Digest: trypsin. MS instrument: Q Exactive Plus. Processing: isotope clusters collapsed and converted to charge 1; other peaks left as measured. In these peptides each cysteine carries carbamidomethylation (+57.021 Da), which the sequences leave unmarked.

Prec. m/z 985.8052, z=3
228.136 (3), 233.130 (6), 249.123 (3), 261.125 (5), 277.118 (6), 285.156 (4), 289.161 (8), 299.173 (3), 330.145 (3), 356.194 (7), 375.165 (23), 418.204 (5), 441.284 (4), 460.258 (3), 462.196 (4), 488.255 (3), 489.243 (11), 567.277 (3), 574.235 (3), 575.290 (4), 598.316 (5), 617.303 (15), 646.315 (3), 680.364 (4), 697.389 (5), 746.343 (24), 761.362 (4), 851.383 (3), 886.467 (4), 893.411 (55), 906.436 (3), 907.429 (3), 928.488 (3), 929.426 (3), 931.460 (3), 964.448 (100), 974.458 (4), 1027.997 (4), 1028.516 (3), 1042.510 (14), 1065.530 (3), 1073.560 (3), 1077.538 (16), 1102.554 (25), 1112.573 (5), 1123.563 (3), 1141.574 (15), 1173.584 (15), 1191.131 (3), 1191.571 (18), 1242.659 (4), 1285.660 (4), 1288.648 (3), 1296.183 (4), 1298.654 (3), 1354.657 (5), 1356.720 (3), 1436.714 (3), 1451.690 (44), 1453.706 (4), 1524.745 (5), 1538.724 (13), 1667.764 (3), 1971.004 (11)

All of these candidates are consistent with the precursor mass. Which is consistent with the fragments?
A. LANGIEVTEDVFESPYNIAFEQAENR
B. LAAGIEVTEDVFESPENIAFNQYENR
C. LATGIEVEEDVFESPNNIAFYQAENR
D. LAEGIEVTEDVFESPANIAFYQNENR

Which one? A, LANGIEVTEDVFESPYNIAFEQAENR. In terms of matched b and y ions, the counts are 20 for A, 3 for B, 5 for C and 3 for D.

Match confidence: 99%
Fragment annotation: internal NI 228.136; internal PY-CO 233.130; internal FE-CO 249.123; internal PY 261.125; internal FE 277.118; internal NGI 285.156; y(2) 289.161; b(3) 299.173; b(4) 356.194; internal PYN 375.165; y(3) 418.204; internal SPYN 462.196; y(4) 489.243; b(6) 598.316; y(5) 617.303; b(7)-NH3 680.364; b(7) 697.389; y(6) 746.343; y(13)-NH3++ 761.362; y(7) 893.411; y(8) 964.448; b(10) 1042.510; y(9) 1077.538; b(11)-H2O 1123.563; b(11) 1141.574; y(10) 1191.571; b(12) 1288.648; y(11) 1354.657; y(12) 1451.690; y(13) 1538.724; y(14) 1667.764